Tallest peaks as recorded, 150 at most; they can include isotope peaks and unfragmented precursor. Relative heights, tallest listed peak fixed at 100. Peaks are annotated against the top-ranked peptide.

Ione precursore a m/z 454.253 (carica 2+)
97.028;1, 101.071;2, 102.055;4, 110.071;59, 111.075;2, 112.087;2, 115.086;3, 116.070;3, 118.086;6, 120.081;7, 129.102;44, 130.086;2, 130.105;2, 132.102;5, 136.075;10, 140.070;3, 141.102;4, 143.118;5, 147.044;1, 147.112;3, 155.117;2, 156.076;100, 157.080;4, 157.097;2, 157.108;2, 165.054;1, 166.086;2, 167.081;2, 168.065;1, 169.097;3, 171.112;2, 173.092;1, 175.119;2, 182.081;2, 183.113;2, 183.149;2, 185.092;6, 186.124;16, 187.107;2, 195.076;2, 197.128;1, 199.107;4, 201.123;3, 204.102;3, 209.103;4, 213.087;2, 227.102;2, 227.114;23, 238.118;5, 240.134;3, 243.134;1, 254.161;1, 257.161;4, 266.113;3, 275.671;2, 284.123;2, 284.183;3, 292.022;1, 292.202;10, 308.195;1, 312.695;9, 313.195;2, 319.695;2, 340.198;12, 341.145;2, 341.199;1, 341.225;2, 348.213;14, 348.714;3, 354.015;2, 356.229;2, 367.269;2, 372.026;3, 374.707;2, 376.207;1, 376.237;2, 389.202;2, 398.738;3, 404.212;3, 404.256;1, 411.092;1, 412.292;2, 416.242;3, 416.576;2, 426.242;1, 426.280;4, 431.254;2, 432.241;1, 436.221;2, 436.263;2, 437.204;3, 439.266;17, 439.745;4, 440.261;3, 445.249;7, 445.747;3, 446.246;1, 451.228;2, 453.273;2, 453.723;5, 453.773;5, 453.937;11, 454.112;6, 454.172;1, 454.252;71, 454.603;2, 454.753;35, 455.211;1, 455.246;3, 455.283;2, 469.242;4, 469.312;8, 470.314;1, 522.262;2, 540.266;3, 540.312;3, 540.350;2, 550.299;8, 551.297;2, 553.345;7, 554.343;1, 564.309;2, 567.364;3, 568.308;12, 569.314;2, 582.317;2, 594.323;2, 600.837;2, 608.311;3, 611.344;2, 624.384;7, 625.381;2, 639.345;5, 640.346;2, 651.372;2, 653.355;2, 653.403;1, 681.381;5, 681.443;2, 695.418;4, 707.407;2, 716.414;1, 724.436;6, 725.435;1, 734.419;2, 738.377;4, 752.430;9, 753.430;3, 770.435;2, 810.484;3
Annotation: 101.071: Imm-Q, 110.071: Imm-H, 111.075: Imm-H iso1, 156.076: y(1), 157.080: y(1) iso1, 173.092: internal TA, 185.092: a(2), 186.124: internal GK, 195.076: b(2)-H2O, 209.103: y(2)-H2O, 213.087: b(2), 227.114: y(2), 257.161: internal AGK, 266.113: b(3)-H2O, 275.671: y(5)-NH3^2, 284.123: b(3), 284.183: y(5)^2, 312.695: y(6)^2, 313.195: y(6)^2 iso1, 340.198: y(3), 341.145: b(4), 341.199: y(3) iso1, 348.213: y(7)^2, 348.714: y(7)^2 iso1, 356.229: internal AGKV, 398.738: y(8)^2, 412.292: internal KVLA, 439.266: y(4), 445.249: p-H2O^2, 445.747: p-H2O^2 iso1, 446.246: p-H2O^2 iso2, 451.228: b(5)-H2O, 454.252: p^2, 454.753: p^2 iso1, 469.242: b(5), 540.312: a(6), 550.299: b(6)-H2O, 551.297: b(6)-H2O iso1, 567.364: y(5), 568.308: b(6), 569.314: b(6) iso1, 624.384: y(6), 625.381: y(6) iso1, 695.418: y(7), 724.436: a(8), 725.435: a(8) iso1, 734.419: b(8)-H2O, 752.430: b(8), 753.430: b(8) iso1
Sequences that fit:
#1 [-17.0265]-QTAGKVLAH	very strong
PTMs: cyclisation to pyroglutamate on the N-terminus | Theoretical neutral mass: 906.4923 Da | Intensity explained: 60% | Species: Homo sapiens | Observed mass: 906.491 Da | Residues whose order the peaks leave open: none

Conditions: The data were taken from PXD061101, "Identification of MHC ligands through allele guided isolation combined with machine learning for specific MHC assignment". Sample origin: Homo sapiens. Recorded for this sample: strain: LP-1; material: cell line MHC class I immunopeptides; extract: 20% acetonitrile C18 elution. Measurement was carried out with no protease digestion. Measured on Q Exactive (HCD).